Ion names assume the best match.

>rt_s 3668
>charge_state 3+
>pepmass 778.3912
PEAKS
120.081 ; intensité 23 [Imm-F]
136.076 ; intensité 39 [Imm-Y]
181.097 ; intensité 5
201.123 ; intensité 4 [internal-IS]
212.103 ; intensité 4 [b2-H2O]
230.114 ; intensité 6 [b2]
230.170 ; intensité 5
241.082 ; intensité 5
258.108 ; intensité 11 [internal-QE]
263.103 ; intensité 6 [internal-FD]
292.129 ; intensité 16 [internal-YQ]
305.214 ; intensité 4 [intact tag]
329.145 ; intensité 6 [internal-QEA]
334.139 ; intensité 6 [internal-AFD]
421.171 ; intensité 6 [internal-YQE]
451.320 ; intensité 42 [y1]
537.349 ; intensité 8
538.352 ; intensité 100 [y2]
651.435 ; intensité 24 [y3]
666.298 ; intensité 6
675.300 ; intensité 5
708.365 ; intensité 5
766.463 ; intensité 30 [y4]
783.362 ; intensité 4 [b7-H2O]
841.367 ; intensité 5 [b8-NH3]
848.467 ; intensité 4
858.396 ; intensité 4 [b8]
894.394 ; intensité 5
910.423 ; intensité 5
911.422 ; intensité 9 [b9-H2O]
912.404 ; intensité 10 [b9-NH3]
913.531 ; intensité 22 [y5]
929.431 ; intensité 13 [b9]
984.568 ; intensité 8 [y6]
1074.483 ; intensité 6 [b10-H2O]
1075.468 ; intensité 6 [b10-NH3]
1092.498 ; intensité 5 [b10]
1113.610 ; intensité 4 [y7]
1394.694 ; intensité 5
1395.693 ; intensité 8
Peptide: QTIENSQGAYQEAFDISK(+304.21)
Conf.: 0.99
Mass error: +0.4 ppm
Protein: 14-3-3 protein theta (Ywhaq, P68254)
Residues: 140-157
Measured neutral mass: 2332.152 Da

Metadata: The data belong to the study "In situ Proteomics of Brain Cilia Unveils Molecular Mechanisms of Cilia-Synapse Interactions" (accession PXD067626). In terms of species, the sample is from Mus musculus. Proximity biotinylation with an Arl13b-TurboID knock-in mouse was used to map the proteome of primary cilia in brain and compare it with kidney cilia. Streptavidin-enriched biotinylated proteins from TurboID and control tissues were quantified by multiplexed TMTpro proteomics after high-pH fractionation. Streptavidin bead enrichment of biotinylated proteins, on-bead trypsin digestion, TMTpro labelling, pooling, high-pH reversed-phase fractionation (6 or 12 fractions); nanoLC on Accucore C18 with FAIMS on Orbitrap Exploris 480 or Ascend, HCD MS2. Sample details: extract: streptavidin-enriched biotinylated proteins; fraction: fraction 3. enzyme=trypsin. MS/MS fragmentation: HCD.